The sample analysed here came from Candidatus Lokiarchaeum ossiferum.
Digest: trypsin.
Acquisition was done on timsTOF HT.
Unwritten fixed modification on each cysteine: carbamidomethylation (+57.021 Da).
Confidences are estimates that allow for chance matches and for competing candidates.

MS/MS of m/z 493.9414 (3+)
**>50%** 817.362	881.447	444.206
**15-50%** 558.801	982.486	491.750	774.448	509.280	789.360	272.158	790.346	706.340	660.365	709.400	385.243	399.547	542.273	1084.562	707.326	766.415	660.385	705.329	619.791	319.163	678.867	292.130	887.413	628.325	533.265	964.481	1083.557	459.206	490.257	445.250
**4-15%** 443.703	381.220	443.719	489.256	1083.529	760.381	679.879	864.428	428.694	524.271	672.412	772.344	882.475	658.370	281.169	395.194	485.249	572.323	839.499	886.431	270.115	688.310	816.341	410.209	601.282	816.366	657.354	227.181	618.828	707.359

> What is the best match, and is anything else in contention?
IIGITTN(deam)GSLAGPHK
Reliability: almost certain, 99%

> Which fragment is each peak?
272.158: internal GIT
381.220: y(3)
385.243: internal IGIT
399.547: y(12)^3
491.750: y(10)^2
509.280: y(5)
533.265: y(11)-H2O^2
542.273: y(11)^2
709.400: y(7)
766.415: y(8)
864.428: y(9)-NH3
881.447: y(9)
964.481: y(10)-H2O
982.486: y(10)
1083.529: y(11)